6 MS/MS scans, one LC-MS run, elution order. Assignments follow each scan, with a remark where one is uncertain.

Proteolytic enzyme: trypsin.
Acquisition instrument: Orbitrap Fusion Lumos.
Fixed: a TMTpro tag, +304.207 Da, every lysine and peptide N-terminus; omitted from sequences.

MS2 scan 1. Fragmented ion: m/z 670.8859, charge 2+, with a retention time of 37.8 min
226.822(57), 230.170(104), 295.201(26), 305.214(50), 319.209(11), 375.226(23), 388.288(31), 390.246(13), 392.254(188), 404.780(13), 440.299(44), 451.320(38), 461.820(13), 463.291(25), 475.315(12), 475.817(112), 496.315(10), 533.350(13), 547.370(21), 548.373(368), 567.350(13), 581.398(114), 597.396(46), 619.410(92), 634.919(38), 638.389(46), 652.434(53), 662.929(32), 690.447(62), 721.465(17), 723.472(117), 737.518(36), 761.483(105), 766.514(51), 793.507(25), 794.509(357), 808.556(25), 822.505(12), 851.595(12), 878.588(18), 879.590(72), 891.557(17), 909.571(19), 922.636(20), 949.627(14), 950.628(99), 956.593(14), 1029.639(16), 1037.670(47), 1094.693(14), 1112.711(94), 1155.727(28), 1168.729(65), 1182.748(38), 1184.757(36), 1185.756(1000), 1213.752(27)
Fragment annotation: {"451.320": "y1 +K", "548.373": "y2 +P", "619.410": "y3 +A", "392.254": "b1 +S", "305.214": "cleaved tag"}
Peptide matches: {"SNTDAPK": "30%"}

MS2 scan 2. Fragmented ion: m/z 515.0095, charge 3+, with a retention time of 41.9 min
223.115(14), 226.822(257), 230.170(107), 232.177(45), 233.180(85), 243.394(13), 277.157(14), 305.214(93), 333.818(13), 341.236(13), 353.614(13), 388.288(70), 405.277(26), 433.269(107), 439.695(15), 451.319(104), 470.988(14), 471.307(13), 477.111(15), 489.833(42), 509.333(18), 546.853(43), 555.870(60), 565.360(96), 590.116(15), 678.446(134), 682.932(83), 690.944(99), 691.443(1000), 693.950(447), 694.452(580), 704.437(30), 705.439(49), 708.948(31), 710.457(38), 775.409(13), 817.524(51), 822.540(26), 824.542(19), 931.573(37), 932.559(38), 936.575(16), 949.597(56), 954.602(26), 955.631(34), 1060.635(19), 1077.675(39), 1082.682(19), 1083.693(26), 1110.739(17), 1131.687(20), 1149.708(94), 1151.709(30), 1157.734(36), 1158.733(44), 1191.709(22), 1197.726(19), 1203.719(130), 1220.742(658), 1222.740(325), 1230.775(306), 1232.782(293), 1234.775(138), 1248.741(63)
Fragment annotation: none made
Peptide matches: unknown

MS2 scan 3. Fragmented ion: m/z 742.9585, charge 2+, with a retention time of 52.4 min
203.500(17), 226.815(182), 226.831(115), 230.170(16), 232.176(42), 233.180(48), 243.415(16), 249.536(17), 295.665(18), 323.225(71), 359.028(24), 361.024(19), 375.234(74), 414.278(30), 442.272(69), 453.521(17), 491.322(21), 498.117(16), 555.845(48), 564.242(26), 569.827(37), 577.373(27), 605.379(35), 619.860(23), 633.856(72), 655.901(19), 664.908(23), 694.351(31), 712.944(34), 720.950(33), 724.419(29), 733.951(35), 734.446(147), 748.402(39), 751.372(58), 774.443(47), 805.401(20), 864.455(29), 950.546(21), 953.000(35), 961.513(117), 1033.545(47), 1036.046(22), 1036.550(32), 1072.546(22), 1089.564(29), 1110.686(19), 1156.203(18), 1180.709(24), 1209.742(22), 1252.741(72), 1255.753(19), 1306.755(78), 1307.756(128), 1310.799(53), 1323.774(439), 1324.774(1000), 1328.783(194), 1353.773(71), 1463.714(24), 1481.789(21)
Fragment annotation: {"375.234": "y3 +VTR", "748.402": "y6 +LME", "1110.686": "b4", "555.845": "b4++", "1209.742": "b5 +V", "605.379": "b5++", "1310.799": "b6 +T", "655.901": "b6++", "733.951": "parent-H2O++", "734.446": "parent-NH3++"}
Peptide matches: {"KLMEVTR": "85%"}
Monoisotopic mass: 1483.9042 Da

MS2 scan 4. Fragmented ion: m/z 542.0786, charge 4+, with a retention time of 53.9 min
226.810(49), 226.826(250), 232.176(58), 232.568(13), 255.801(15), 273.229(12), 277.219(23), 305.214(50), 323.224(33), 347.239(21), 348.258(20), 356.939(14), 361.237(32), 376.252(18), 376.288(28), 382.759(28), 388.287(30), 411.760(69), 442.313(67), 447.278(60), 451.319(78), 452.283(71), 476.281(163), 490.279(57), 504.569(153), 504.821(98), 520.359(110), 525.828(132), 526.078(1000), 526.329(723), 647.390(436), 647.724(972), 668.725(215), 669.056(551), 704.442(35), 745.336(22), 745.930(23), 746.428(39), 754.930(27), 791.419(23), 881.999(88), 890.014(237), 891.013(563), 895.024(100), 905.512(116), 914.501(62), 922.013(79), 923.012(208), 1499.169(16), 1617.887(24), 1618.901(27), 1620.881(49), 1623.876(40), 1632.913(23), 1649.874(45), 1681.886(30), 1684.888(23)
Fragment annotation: {"451.319": "y1 +K", "442.313": "y2++ +K", "520.359": "y4++ +GV", "347.239": "y4+++", "452.283": "b1 +F", "361.237": "b3++ +LR", "490.279": "b5++ +EE", "704.442": "b3-NH3", "526.078": "parent-CH4SO++++", "305.214": "cleaved tag", "526.329": "parent-CH4SO++++ M+1"}
Peptide matches: {"FLREEM(ox)GVKK": "90%"}
Monoisotopic mass: 2164.2860 Da

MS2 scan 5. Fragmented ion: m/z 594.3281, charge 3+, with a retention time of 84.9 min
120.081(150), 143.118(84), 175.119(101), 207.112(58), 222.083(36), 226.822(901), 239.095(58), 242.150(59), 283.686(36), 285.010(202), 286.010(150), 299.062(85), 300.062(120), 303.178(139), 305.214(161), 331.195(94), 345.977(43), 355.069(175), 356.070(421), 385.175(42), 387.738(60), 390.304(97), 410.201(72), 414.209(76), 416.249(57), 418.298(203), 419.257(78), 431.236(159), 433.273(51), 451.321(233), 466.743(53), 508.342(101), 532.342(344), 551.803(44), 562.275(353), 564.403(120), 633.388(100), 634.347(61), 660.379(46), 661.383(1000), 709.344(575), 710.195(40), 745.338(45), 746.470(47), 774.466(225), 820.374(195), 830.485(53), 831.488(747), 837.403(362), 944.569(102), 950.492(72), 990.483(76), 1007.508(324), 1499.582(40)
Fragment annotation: {"175.119": "y1 +R", "303.178": "y3 +GA", "431.236": "y4 +Q", "562.275": "y5 +M", "709.344": "y6 +F", "837.403": "y7 +Q", "950.492": "y8 +L", "1007.508": "y9 +G", "418.298": "b1 +L", "532.342": "b2 +N", "661.383": "b3 +E", "774.466": "b4 +L", "831.488": "b5 +G", "944.569": "b6 +L", "414.209": "y4-NH3", "820.374": "y7-NH3", "990.483": "y9-NH3", "390.304": "a1", "633.388": "a3", "746.470": "a4", "242.150": "LQ internal", "120.081": "imm. F", "305.214": "cleaved tag"}
Peptide matches: {"LNELGLQFMQGAR": "99%"}
Monoisotopic mass: 1779.9626 Da

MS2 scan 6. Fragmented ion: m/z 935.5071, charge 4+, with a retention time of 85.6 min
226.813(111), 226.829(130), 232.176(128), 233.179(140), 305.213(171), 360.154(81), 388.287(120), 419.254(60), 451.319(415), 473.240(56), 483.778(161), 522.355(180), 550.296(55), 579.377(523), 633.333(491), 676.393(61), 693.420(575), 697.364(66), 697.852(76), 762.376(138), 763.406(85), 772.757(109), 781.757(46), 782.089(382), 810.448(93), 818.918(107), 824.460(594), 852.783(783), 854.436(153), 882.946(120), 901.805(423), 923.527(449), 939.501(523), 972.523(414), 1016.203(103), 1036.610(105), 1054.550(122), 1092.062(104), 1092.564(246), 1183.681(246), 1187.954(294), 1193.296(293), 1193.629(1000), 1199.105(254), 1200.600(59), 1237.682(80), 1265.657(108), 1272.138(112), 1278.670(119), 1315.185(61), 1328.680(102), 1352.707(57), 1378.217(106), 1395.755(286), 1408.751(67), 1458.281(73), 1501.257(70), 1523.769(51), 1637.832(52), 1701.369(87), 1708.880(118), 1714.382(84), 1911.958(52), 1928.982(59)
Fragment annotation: {"451.319": "y1 +K", "522.355": "y2 +A", "579.377": "y3 +G", "693.420": "y4 +N", "824.460": "y5 +M", "923.527": "y6 +V", "1036.610": "y7 +I", "1183.681": "y8 +F", "1395.755": "y10 +PD", "1237.682": "y17++", "419.254": "b1 +N", "550.296": "b2 +M", "697.364": "b3 +F", "810.448": "b4 +I", "483.778": "b5++ +R", "1265.657": "b8 +PSD", "633.333": "b8++", "697.852": "b9++ +E", "762.376": "b10++ +E", "818.918": "b11++ +L", "854.436": "b12++ +A", "882.946": "b13++ +G", "1911.958": "b14 +F", "782.089": "b15+++ +K", "1278.670": "b17++ +PD", "852.783": "b17+++", "901.805": "b18+++ +F", "1408.751": "b19++ +I", "939.501": "b19+++", "1458.281": "b20++ +V", "972.523": "b20+++", "1016.203": "b21+++ +M", "676.393": "y4-NH3", "360.154": "PDF internal", "473.240": "PDFI internal", "305.213": "cleaved tag"}
Peptide matches: {"NMFIRPSDEELAGFKPDFIVMNGAK": "99%"}
Monoisotopic mass: 3738.0095 Da